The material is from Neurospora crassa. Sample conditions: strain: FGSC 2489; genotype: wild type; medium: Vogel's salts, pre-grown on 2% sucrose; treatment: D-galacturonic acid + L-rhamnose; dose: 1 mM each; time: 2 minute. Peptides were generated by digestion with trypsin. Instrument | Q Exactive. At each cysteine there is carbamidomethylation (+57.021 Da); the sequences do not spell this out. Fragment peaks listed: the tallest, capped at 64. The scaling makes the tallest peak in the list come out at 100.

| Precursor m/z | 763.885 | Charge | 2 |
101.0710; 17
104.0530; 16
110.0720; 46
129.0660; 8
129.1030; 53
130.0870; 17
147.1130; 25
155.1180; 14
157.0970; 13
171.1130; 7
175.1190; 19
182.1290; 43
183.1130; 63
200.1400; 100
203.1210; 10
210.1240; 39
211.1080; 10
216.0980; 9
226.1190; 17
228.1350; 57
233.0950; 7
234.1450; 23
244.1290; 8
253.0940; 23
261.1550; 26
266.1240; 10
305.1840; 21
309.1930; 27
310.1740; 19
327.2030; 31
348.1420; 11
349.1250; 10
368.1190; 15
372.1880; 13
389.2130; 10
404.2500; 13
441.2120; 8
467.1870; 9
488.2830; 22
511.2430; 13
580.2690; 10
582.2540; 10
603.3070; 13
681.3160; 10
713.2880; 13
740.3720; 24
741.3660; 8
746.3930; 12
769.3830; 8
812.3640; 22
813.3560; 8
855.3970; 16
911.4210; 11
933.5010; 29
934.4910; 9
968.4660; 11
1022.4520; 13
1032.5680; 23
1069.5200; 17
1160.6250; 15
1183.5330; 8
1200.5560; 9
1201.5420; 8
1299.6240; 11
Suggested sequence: QVVMTLDHDVQNK
Estimated probability: 99%
PTMs: none; Formula: C64H107N19O22S; Monoisotopic mass: 1525.7559 Da; Intensity explained: 61%; Bond coverage: 11 of 12; Protein: Homoaconitase, mitochondrial (lys-4, Q870W1); Residues: 134-146
Assignments:
* 147.11 = y1
* 261.16 = y2
* 389.21 = y3
* 488.28 = y4
* 603.31 = y5
* 740.37 = y6
* 855.40 = y7
* 968.47 = y8
* 1069.52 = y9
* 1200.56 = y10
* 1299.62 = y11
* 228.14 = b2
* 327.20 = b3
* 129.10 = y1-H2O
* 130.09 = y1-NH3
* 244.13 = y2-NH3
* 372.19 = y3-NH3
* 1183.53 = y10-NH3
* 210.12 = b2-H2O
* 211.11 = b2-NH3
* 309.19 = b3-H2O
* 310.17 = b3-NH3
* 441.21 = b4-NH3
* 769.38 = b7-H2O
* 1022.45 = b9-NH3
* 511.24 = b9-H2O²⁺
* 101.07 = a1
* 200.14 = a2
* 233.10 = internal MT
* 253.09 = internal DH
* 368.12 = internal DHD
* 467.19 = internal DHDV
* 104.05 = immonium M
* 110.07 = immonium H